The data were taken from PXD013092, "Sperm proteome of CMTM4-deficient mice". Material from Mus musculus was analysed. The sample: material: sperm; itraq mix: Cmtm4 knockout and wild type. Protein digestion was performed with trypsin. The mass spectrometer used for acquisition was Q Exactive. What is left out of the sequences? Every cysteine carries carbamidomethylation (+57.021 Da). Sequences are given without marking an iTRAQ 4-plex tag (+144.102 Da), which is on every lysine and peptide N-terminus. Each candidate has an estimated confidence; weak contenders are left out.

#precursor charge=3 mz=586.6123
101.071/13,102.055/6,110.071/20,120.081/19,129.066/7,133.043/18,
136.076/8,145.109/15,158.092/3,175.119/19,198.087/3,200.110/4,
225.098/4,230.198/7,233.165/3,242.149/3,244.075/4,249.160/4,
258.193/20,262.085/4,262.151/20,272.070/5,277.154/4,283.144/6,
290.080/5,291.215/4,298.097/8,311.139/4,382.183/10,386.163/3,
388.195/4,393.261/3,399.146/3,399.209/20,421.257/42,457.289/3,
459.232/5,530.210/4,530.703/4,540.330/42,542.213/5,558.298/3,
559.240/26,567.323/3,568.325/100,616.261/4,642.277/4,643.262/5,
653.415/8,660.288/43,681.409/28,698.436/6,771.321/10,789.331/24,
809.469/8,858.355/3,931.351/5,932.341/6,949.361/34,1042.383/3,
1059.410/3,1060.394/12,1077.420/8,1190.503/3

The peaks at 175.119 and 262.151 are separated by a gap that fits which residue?
A gap of 87.032 fits serine (S), residue mass 87.032.

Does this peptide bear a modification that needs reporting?
No, none to report.

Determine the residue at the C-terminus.
Arginine, i.e. R.

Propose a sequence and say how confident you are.
LYFLQCETCHSR (99%)

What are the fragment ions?
101.07 imm. Q, 102.06 imm. E, 110.07 imm. H, 120.08 imm. F, 133.04 imm. C(cam), 136.08 imm. Y, 145.11 tag ion, 158.09 y1-NH3, 175.12 y1, 200.11 y3 2+, 225.10 internal HS, 230.20 a1, 242.15 internal LQ, 244.08 internal TC-H2O, 258.19 b1, 262.09 internal TC, 262.15 y2, 272.07 internal CE-H2O, 283.14 internal YF-CO, 290.08 internal CE, 298.10 internal CH, 311.14 internal YF, 382.18 y3-NH3, 386.16 y6-H2O 2+, 393.26 a2, 399.15 internal TCH, 399.21 y3, 421.26 b2, 530.21 y8-H2O 2+, 530.70 y8-NH3 2+, 540.33 a3, 542.21 y4-NH3, 559.24 y4, 568.33 b3, 642.28 y5-H2O, 643.26 y5-NH3, 653.42 a4, 660.29 y5, 681.41 b4, 771.32 y6-H2O, 789.33 y6, 809.47 b5, 931.35 y7-H2O, 932.34 y7-NH3, 949.36 y7, 1059.41 y8-H2O, 1060.39 y8-NH3, 1077.42 y8, 1190.50 y9

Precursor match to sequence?
Theory gives m/z 586.6122; the error is then +0.2 ppm.